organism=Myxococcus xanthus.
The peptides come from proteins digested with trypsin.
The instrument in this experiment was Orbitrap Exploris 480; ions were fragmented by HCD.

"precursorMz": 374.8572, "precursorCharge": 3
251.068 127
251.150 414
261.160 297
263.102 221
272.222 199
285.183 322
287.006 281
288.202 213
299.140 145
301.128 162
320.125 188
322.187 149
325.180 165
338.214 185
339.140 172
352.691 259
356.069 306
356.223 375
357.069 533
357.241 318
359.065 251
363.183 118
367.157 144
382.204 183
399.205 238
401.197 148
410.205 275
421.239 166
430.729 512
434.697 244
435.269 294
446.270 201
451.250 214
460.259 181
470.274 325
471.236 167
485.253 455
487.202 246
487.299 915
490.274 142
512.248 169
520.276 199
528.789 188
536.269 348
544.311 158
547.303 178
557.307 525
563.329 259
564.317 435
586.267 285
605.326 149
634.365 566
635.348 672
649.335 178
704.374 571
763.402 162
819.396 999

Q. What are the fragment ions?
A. 470.274 = y4, 557.307 = y5, 704.374 = y6, 352.691 = y6^2, 819.396 = y7, 410.205 = y7^2, 512.248 = y9^2, 401.197 = y7-H2O^2

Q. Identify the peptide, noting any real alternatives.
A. {"VGFDFSHVSK": "firm"}

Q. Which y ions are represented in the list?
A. y4, y5, y6, y7 and y9.

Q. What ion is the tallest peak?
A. At m/z 819.396 the ion is y7, which denotes the last 7 residues (DFSHVSK), charge 1+.